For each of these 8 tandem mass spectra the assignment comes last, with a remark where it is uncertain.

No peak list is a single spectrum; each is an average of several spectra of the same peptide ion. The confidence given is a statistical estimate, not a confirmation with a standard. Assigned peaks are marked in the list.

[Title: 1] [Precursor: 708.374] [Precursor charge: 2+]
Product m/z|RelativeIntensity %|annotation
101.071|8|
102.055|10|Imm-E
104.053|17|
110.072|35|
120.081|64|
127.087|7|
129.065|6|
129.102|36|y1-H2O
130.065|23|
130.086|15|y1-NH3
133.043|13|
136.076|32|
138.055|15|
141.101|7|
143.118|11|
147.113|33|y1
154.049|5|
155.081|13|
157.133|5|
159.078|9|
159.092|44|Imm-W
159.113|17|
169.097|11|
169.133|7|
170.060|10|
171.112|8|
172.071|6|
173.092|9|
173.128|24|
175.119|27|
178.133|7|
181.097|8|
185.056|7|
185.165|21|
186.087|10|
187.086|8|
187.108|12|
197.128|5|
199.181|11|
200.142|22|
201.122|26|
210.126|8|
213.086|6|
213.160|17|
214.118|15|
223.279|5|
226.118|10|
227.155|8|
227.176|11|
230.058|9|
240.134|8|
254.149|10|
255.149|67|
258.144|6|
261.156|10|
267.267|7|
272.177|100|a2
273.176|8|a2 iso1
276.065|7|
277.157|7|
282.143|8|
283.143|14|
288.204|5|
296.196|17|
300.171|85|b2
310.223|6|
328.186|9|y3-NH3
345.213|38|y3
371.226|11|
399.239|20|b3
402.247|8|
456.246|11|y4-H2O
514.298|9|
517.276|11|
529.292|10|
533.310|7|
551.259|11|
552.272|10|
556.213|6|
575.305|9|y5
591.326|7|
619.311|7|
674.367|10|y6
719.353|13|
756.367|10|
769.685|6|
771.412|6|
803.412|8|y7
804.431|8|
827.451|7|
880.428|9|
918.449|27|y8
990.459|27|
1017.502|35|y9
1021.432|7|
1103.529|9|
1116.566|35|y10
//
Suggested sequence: WLVVDEVTQ[Deamidated]PTK - confident
Protein match: Transcription termination/antitermination protein NusA (nusA, P0AFF6)
Protein's organism: Escherichia coli

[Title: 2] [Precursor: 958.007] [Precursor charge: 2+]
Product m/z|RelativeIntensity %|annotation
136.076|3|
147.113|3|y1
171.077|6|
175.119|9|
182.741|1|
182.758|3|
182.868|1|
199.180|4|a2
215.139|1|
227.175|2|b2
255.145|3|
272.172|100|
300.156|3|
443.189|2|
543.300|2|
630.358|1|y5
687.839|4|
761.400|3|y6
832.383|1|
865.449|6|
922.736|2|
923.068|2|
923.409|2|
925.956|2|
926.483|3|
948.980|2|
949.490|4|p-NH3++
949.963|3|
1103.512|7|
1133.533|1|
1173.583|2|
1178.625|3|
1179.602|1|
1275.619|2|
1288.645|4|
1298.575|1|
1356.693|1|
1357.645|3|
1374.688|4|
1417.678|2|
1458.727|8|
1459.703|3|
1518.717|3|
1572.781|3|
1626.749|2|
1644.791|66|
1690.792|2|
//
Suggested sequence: LITATQNGNQLMQQNIK - fairly confident

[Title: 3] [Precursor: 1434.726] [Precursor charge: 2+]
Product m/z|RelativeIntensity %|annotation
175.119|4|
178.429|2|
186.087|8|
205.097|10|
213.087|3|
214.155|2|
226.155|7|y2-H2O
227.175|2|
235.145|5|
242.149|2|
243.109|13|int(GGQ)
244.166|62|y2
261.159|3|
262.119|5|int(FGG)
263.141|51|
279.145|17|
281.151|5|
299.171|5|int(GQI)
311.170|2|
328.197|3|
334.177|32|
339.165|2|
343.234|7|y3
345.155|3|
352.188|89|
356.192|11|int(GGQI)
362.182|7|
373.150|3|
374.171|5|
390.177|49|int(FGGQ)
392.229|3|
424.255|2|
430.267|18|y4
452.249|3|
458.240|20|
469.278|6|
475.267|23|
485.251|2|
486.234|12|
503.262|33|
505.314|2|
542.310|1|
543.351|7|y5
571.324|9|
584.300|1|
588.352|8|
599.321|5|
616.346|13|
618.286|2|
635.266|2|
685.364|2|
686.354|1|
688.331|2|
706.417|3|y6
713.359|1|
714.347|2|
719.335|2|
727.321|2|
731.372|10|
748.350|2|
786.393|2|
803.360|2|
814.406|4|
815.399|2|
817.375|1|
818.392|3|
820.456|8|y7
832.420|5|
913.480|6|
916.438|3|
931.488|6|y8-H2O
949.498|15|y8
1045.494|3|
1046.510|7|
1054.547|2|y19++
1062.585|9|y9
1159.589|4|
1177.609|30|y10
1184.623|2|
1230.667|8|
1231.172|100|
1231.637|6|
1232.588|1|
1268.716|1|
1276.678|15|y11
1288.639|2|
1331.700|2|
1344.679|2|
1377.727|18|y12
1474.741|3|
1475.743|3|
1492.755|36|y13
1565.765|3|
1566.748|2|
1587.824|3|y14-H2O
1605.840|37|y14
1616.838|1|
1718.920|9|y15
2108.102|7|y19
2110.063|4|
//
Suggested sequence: TGLM[Oxidation]GERFGGQILDTVDIENYISVPK - confident
Protein match: Alkyl hydroperoxide reductase subunit F (ahpF, P35340)
Protein's organism: Escherichia coli

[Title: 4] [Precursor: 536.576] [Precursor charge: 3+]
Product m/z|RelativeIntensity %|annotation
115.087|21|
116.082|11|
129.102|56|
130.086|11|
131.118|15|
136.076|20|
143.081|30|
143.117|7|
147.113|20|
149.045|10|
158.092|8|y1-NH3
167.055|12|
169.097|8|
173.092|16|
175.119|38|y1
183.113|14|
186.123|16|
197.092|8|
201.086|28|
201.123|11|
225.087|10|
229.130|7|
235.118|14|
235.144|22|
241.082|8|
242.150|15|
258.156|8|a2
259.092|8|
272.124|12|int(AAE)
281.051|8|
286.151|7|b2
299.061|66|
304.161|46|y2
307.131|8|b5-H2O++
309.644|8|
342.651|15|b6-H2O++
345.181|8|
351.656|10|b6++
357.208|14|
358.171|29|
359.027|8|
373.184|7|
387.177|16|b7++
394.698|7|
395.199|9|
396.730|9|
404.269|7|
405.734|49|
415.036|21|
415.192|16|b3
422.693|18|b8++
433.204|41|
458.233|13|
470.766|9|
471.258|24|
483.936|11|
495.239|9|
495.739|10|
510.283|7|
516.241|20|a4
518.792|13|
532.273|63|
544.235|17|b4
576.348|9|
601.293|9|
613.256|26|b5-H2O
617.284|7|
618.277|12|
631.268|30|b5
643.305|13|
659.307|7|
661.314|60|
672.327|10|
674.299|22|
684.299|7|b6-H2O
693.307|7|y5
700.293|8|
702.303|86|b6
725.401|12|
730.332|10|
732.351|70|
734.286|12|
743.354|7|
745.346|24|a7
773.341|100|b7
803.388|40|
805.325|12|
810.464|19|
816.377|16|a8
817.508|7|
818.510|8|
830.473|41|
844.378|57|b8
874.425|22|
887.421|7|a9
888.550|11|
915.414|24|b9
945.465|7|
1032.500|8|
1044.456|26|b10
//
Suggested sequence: REEESAAAAEVE[Dioxidation]ER - confident
Protein match: DNA-binding protein H-NS (hns, P0ACF8)
Protein's organism: Escherichia coli

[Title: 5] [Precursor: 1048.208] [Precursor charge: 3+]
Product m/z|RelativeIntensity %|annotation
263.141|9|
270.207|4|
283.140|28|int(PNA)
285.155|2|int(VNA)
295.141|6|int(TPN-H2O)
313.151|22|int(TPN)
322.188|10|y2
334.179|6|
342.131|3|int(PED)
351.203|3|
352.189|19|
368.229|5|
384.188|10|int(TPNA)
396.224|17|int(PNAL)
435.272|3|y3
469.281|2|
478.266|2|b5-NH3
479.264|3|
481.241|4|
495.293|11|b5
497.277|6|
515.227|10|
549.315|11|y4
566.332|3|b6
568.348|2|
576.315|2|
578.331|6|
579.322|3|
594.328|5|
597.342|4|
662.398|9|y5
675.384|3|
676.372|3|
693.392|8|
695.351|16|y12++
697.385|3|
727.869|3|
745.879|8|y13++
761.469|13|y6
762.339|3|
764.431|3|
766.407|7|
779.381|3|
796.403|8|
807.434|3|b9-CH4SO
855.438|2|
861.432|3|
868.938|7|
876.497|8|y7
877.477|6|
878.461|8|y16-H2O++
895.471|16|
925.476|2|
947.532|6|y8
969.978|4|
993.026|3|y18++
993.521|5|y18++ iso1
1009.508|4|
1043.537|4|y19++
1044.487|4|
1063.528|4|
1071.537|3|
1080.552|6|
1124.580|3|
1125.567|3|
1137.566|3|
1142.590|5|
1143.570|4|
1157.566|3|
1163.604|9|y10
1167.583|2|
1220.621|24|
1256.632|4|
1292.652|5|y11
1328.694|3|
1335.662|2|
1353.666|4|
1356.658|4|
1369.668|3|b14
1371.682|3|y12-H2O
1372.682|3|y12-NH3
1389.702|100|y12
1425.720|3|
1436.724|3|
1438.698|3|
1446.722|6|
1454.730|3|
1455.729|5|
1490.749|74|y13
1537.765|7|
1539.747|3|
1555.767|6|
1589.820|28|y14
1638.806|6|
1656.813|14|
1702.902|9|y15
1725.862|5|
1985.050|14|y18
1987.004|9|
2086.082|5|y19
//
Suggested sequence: PALVNAGM[Oxidation]TSVTPNALVTPEDTADVLNIFR - fairly confident
Protein match: Pyrroline-5-carboxylate reductase (proC, P0A9L8)
Protein's organism: Escherichia coli

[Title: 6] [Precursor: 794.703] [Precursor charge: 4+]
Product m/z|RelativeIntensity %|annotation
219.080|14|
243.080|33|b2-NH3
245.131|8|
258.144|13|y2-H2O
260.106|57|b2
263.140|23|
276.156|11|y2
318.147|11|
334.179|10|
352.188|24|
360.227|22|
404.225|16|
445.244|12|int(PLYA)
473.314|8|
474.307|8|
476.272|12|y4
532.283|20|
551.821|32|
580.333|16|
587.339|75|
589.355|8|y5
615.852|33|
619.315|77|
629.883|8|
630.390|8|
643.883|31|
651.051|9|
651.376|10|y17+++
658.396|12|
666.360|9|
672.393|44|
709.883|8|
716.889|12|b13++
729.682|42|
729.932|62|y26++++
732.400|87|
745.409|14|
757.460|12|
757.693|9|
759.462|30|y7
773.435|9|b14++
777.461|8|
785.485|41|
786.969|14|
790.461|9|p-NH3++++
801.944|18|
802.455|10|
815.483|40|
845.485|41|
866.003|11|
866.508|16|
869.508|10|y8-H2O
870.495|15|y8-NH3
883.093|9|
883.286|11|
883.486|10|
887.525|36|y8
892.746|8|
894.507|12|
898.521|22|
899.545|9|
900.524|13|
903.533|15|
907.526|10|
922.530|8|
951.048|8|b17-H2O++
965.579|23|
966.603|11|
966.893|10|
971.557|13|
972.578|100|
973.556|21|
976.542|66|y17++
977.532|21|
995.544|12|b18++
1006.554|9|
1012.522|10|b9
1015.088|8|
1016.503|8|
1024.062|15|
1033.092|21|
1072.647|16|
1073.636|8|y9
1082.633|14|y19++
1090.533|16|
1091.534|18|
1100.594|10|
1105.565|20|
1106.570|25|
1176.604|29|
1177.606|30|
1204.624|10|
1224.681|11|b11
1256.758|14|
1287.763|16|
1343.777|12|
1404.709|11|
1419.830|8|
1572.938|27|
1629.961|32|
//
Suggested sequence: MQPGITLRDLVHAIPLYAIK[Carboxymethyl]QGLLTVEK - fairly confident
Protein match: Aconitate hydratase B (acnB, P36683)
Protein's organism: Escherichia coli

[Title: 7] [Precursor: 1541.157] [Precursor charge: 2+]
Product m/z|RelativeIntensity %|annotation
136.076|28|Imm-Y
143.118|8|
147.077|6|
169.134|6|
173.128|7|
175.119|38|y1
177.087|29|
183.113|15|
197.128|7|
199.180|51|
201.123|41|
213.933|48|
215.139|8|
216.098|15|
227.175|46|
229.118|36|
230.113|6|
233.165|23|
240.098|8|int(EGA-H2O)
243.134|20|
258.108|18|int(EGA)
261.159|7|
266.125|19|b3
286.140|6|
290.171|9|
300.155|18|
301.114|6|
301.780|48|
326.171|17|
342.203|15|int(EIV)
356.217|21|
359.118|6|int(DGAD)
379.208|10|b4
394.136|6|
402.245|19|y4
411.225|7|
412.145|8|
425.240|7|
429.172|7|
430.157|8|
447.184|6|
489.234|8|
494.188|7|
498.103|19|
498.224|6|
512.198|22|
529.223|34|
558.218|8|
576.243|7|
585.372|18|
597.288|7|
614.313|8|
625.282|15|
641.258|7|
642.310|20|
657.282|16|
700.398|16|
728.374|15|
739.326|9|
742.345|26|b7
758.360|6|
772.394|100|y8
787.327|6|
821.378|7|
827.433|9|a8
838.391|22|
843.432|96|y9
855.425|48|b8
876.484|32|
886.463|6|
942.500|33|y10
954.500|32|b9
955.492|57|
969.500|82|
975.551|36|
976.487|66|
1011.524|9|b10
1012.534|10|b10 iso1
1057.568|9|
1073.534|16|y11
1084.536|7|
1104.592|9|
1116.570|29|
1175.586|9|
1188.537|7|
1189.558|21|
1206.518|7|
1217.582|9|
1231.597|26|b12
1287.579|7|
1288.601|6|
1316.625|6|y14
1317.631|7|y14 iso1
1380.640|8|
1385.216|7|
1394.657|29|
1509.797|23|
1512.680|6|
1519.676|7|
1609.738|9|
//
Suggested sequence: GAHIYAEIVGYGAT[Phospho]S[Phospho]DGADMVAPSGEGAVR - leaning; GAHIYAEIVGY[Phospho]GATS[Phospho]DGADMVAPSGEGAVR - doubtful; GAHIYAEIVGY[Phospho]GAT[Phospho]SDGADMVAPSGEGAVR - doubtful
The doubt is over which residue is modified.
Protein match: 3-oxoacyl-[acyl-carrier-protein] synthase 1 (fabB, P0A953)
Protein's organism: Escherichia coli

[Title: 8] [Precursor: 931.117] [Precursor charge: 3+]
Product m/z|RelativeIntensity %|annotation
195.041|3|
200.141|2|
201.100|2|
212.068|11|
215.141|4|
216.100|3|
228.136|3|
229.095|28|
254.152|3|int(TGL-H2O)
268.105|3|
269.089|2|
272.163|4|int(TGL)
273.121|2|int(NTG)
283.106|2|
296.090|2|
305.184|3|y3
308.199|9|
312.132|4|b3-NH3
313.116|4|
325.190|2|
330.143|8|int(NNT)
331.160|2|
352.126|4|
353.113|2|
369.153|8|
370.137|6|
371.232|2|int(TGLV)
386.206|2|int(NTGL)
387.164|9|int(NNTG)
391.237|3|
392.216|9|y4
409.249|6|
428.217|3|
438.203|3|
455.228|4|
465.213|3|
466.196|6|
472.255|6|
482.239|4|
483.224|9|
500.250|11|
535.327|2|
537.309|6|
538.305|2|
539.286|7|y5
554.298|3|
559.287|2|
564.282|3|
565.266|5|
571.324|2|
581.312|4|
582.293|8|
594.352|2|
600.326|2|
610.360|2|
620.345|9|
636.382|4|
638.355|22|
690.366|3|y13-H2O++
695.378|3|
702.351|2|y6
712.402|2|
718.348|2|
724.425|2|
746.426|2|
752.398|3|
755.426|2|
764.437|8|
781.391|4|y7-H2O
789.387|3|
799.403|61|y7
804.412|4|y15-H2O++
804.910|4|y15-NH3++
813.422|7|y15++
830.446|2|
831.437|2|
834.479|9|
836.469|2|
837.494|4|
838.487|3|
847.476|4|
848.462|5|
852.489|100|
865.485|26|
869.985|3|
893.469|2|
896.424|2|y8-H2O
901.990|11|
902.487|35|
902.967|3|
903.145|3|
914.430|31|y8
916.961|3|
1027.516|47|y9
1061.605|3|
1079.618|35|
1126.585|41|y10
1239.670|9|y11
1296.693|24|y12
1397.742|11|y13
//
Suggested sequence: RDGM[Oxidation]EEYIRNNTGLVIDPYFSGTK - confident

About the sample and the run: The sample was taken from Escherichia coli. The method of fragmentation was HCD.